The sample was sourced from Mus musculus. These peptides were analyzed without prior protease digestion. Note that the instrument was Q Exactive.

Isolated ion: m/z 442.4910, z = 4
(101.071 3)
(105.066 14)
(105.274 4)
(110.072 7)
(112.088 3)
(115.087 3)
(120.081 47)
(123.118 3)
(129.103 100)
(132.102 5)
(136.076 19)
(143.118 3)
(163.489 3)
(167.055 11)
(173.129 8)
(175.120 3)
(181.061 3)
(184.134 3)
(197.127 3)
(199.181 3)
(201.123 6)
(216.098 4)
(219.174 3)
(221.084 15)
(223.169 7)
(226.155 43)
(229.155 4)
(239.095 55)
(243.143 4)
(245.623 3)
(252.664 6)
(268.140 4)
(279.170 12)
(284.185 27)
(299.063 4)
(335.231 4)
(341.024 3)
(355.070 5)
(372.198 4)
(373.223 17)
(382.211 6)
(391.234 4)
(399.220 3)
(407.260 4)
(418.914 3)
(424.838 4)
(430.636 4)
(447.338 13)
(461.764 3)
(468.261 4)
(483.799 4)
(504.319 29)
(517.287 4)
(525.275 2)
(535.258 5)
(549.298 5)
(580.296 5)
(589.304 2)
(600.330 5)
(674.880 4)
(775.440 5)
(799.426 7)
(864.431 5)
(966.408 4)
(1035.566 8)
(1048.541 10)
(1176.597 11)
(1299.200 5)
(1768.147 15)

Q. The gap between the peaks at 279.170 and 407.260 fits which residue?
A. Peak-to-peak difference 128.090; matches lysine (K), residue mass 128.095.

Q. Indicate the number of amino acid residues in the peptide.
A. Residues: 15.

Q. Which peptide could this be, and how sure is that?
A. SQRYESLKGVDPKFL, almost certain

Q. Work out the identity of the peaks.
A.
132.102,y1
279.170,y2
407.260,y3
504.319,y4
252.664,y4²⁺
775.440,y7
216.098,b2
372.198,b3
535.258,b4
268.140,b4²⁺
864.431,b7
525.275,b9²⁺
373.223,internal PKF
101.071,Q immonium
112.088,R-NH3 immonium
120.081,F immonium
136.076,Y immonium

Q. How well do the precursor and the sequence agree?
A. The computed m/z is 442.4913; the error is therefore -0.8 ppm.